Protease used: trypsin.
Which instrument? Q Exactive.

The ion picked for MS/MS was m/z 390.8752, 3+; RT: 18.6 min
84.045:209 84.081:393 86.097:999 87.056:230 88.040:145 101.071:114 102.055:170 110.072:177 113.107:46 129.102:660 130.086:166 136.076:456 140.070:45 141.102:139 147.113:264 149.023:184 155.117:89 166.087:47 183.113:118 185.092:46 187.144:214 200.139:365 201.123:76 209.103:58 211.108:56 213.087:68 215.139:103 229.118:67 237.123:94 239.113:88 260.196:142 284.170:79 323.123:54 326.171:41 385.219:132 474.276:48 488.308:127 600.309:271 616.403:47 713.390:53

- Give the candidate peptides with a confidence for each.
  1) NLETLSQTHK (99%)

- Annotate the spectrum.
  y1 +K at 147.113; y2 +H at 284.170; y3 +T at 385.219; y5 +SQ at 600.309; y6 +L at 713.390; y1-H2O at 129.102; y1-NH3 at 130.086; b2-NH3 at 211.108; a1 at 87.056; a2 at 200.139; int LS-H2O at 183.113; int TL-CO at 187.144; int LS at 201.123; int TL at 215.139; int TH at 239.113; immonium E-H2O at 84.045; immonium K-NH3 at 84.081; immonium L/I at 86.097; immonium Q at 101.071; immonium E at 102.055; immonium H at 110.072